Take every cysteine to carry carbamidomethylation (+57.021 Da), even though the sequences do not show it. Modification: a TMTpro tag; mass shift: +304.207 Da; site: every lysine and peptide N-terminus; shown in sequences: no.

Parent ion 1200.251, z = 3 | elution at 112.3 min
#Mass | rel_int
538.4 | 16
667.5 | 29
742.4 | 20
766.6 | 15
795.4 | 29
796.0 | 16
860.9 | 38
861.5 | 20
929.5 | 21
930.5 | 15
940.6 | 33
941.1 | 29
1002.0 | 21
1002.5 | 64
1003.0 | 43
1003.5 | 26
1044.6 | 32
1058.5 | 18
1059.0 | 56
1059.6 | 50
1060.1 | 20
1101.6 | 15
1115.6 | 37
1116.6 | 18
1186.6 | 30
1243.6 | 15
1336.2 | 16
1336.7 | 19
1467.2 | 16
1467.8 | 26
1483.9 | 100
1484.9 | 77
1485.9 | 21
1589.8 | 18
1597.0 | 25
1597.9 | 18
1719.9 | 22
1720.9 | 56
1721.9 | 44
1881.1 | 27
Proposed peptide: SHCLAEVENDEMPADLPSLAADYVESK
Estimated confidence: 0.90
Modifications: only the fixed ones
Chemical formula: C142[13C]14H246N34[15N]4O54S2
Calculated mass: 3597.7464 Da
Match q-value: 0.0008
Neutral mass: 3597.731 Da
Stretches of unproven order: S1-E6, E8-M12, P13-D15, P17-L19, S26-K27
Matched peaks: 1483.9 is y(11); 1484.9 is y(11) M+1; 1002.5 is b(6); 1115.6 is y(7); 940.6 is y(15)++; 1044.6 is y(6); 1186.6 is y(8); 667.5 is y(3); 1597.0 is y(12); 1719.9 is b(12); 929.5 is y(5); 1002.0 is b(15)++; 742.4 is y(11)++; 1058.5 is b(16)++; 1116.6 is y(7) M+1; 1597.9 is y(12) M+1; 538.4 is y(2); 766.6 is y(4); 930.5 is y(5) M+1; 1101.6 is b(7)

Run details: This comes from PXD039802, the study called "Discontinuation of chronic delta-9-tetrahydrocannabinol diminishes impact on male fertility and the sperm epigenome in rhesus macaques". The sample was sourced from Macaca mulatta. Experimental condition: run type: fraction series; material: seminal fluid; mixed conditions: pre-THC, moderate THC, heavy THC and post-discontinuation samples plus pooled reference. Protease used: trypsin. Tandem mass spectra were obtained on Orbitrap Fusion. MS2 resolution: low (0.5 m/z tolerance).